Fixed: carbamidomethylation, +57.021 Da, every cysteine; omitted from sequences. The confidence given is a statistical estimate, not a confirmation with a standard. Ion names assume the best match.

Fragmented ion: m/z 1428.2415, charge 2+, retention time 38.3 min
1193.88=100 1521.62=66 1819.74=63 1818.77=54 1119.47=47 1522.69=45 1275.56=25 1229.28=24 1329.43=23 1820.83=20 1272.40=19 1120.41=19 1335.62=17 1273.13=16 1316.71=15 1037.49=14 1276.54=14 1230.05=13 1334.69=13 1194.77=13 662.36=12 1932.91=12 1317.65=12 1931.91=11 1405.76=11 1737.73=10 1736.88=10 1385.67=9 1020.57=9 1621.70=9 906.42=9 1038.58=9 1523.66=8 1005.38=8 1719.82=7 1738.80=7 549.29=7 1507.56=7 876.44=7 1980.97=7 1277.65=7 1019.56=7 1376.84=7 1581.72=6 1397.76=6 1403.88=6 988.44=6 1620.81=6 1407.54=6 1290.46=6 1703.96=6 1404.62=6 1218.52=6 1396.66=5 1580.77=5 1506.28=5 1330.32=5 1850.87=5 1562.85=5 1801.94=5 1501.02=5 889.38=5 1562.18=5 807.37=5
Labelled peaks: y6 (662.36); y8 (876.44); b10-H2O (906.42); y9-NH3 (988.44); y9 (1005.38); b11-H2O (1019.56); b11-NH3 (1020.57); b11 (1037.49); b11 isotope (1038.58); y10 (1119.47); y10 isotope (1120.41); y23 2+ (1193.88); y24 2+ (1229.28); y12 (1275.56); y12 isotope (1276.54); b14-H2O (1316.71); y26 2+ (1329.43); b14 (1334.69); y13-H2O (1404.62); a15 (1405.76); y14 (1521.62); y14 isotope (1522.69); b16-H2O (1562.85); b16 (1580.77); b16 isotope (1581.72); b18-NH3 (1719.82); b18 (1736.88); b18 isotope (1737.73); y17-NH3 (1801.94); y17 (1818.77); y17 isotope (1819.74); b19 (1850.87); y18 (1931.91); y18 isotope (1932.91)
Ranked matches:
1) VVISAPAGNDLPTVVFGVNEDVLTADDK, probability 0.99
Mods: none | Molecular formula: C126H203N31O44 | Calculated monoisotopic mass: 2854.4600 Da | Precursor error: +3.0 ppm | Species: Eubacterium limosum | Neutral mass: 2854.468 Da | Order taken from the database: I3-S4, P6-D10, P12-V14, V15-F16, G17-V18, D21-V22, L23-K28

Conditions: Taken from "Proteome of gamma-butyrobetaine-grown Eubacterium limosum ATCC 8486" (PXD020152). Species: Eubacterium limosum. Sample details: strain: ATCC 8486; genome: CP019962.1; material: cells; treatment: gamma-butyrobetaine as growth substrate; dose: 50 mM; medium: defined anaerobic low salt medium. The protease used was trypsin. Mass spectrometer used: Orbitrap Fusion. Expect fragment mass errors of up to 0.5 m/z.